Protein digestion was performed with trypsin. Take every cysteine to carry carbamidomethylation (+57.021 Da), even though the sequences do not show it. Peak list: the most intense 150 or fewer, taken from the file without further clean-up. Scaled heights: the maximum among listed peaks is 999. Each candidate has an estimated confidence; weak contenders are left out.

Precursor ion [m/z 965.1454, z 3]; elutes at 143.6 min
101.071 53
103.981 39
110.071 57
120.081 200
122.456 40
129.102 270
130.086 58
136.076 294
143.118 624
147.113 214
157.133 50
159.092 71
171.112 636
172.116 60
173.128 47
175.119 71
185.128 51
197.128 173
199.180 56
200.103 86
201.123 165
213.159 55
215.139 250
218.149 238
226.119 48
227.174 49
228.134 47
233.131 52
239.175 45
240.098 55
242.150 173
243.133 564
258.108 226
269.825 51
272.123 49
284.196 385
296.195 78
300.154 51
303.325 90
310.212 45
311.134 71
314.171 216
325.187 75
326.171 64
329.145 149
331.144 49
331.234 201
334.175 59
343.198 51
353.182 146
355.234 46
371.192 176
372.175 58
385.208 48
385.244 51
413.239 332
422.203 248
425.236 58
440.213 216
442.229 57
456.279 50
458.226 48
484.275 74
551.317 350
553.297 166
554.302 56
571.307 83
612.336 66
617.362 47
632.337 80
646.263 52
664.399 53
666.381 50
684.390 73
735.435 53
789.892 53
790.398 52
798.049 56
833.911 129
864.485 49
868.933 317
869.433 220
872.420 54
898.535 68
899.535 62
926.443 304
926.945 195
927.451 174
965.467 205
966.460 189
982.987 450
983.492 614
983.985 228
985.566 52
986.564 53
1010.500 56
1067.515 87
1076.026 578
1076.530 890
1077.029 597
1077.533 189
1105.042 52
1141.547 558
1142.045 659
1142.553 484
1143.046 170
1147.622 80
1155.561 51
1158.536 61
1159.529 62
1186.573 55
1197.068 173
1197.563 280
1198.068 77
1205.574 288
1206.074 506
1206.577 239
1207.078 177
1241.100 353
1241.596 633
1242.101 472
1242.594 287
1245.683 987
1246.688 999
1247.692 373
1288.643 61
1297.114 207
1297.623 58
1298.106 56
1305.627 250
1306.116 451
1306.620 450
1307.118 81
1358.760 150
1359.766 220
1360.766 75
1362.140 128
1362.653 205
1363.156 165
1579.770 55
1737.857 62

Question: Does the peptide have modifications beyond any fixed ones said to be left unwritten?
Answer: No reportable modification.

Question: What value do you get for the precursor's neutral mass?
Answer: M = (m/z − 1.00728) × 3 = 2892.414 Da.

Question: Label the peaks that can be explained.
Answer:
- 147.113: y1 +K
- 218.149: y2 +A
- 331.234: y3 +L
- 551.317: y5 +GY
- 664.399: y6 +I
- 735.435: y7 +A
- 864.485: y8 +E
- 632.337: y11²⁺ +NRE
- 789.892: y13²⁺ +WE
- 868.933: y15²⁺ +AS
- 926.443: y16²⁺ +D
- 982.987: y17²⁺ +L
- 1076.026: y18²⁺ +W
- 1141.547: y19²⁺ +M
- 1205.574: y20²⁺ +Q
- 1241.100: y21²⁺ +A
- 1305.627: y22²⁺ +E
- 171.112: b2 +AV
- 284.196: b3 +I
- 413.239: b4 +E
- 484.275: b5 +A
- 612.336: b6 +Q
- 129.102: y1-H2O
- 130.086: y1-NH3
- 201.123: y2-NH3
- 1067.515: y18-NH3²⁺
- 1197.068: y20-NH3²⁺
- 1297.114: y22-NH3²⁺
- 143.118: a2
- 385.244: a4
- 456.279: a5
- 157.133: int(AI-CO)
- 185.128: int(AI)
- 200.103: int(AQ)
- 213.159: int(VI)
- 215.139: int(IE-CO)
- 242.150: int(AIG)
- 243.133: int(IE)
- 300.154: int(LDA)
- 311.134: int(EAQ-H2O)
- 314.171: int(IEA)
- 329.145: int(EAQ)
- 331.144: int(AQM)
- 334.175: int(IGY)
- 371.192: int(EAIG)
- 442.229: int(IEAQ)
- 101.071: imm(Q)
- 136.076: imm(Y)
- 159.092: imm(W)
- 172.116: b2 isotope
- 790.398: y13²⁺ isotope
- 869.433: y15²⁺ isotope
- 926.945: y16²⁺ isotope
- 927.451: y16²⁺ 2nd isotope
- 983.492: y17²⁺ isotope
- 983.985: y17²⁺ 2nd isotope
- 1076.530: y18²⁺ isotope
- 1077.029: y18²⁺ 2nd isotope
- 1077.533: y18²⁺ 3rd isotope
- 1142.045: y19²⁺ isotope
- 1142.553: y19²⁺ 2nd isotope
- 1143.046: y19²⁺ 3rd isotope
- 1197.563: y20-NH3²⁺ isotope
- 1198.068: y20-NH3²⁺ 2nd isotope
- 1206.074: y20²⁺ isotope
- 1206.577: y20²⁺ 2nd isotope
- 1207.078: y20²⁺ 3rd isotope
- 1241.596: y21²⁺ isotope
- 1242.101: y21²⁺ 2nd isotope
- 1242.594: y21²⁺ 3rd isotope
- 1297.623: y22-NH3²⁺ isotope

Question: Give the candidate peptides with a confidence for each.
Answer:
1) AVIEAQMWLDASWENREEAIGYLAK (0.99)

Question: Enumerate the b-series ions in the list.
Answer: b2, b3, b4, b5 and b6.

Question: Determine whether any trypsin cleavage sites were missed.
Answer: After R16; 1 in total.

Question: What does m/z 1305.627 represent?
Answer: For m/z 1305.627, the assignment is y22²⁺: the last 22 residues (EAQMWLDASWENREEAIGYLAK), charge 2+.